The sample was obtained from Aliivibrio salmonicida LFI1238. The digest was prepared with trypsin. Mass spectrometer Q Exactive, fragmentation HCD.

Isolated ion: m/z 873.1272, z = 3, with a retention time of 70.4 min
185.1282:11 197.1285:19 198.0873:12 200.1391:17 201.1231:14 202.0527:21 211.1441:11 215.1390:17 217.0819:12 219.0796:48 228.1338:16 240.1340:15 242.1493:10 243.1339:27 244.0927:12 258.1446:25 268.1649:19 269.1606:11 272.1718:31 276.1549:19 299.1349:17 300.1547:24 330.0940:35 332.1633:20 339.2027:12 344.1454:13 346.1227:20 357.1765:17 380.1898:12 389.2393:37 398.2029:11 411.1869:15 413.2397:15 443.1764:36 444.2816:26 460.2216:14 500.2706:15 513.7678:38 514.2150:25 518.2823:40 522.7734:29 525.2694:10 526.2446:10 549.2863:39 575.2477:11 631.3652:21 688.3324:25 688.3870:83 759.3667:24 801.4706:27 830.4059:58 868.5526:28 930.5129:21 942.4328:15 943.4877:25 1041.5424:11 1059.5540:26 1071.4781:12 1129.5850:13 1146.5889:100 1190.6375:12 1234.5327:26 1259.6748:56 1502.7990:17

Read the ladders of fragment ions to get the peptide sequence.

From precursor m/z 873.1272 and charge 3+, the neutral mass comes to 2616.360 Da.

For the y series, read from the C-terminus and start from water plus a proton (19.018):
y2 276.1549: +257.1371 = a gap, perhaps E + K, or R + T
y3 389.2393: +113.0844 = L/I
y4 518.2823: +129.0430 = E
y5 631.3652: +113.0829 = L/I
y6 688.3870: +57.0218 = G
y7 801.4706: +113.0836 = L/I
y8 930.5129: +129.0423 = E
y9 1059.5540: +129.0411 = E
y10 1146.5889: +87.0349 = S
y11 1259.6748: +113.0859 = L/I
y ion 1502.7990: +243.1242 = a gap, perhaps D + K, or R + S
The whole peptide (MH+) lies 1114.57 above the last y ion, matching unidentified residues

Here is the b series, read from the N-terminus and starting from a proton (1.007):
b2 219.0796: +218.0723 = a gap, perhaps A + M(+15.99), or M + S
b3 332.1633: +113.0837 = L/I
b4 460.2216: +128.0583 = Q
b5 575.2477: +115.0261 = D
b6 688.3324: +113.0847 = L/I
b7 759.3667: +71.0343 = A
b8 830.4059: +71.0392 = A
b9 943.4877: +113.0818 = L/I

From b 943.4877, y 1502.7990 and the neutral mass: 172.09 = a gap, perhaps A + T

From these steps alone: [218.0723]LQDLAAL[172.09][243.1242]LSEELGLEL[257.1371]. Each L may be isoleucine.

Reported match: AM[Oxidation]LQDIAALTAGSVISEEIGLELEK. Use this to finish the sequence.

- AM[Oxidation]: calculated 218.073, observed 218.0723
- TA: calculated 172.085, observed 172.09
- GSV: calculated 243.122, observed 243.1242
- EK: calculated 257.138, observed 257.1371
Total: 2616.357 Da calculated, 2616.360 Da from the precursor.

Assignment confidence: secure, 99%
Ion assignments: y10 at 1146.59, y6 at 688.39, b8 at 830.41, y11 at 1259.67, b2 at 219.08, y4 at 518.28, y3 at 389.24, y7 at 801.47, int. EI at 243.13, y9 at 1059.55, b9 at 943.49, y2-H2O at 258.14, b6 at 688.33, b7 at 759.37, int. DIA at 300.15, y8 at 930.51, y5 at 631.37, b3 at 332.16, int. SEE at 346.12, y2 at 276.15, b3-CH4SO at 268.16, int. LT-H2O at 197.13, int. LQD at 357.18, y14 at 1502.80, int. LT at 215.14, int. EIGL at 413.24, y4-H2O at 500.27, int. IS at 201.12, b4 at 460.22, int. SE at 217.08, int. QD at 244.09, b5 at 575.25, y9-H2O at 1041.54, int. IA at 185.13, int. LQ at 242.15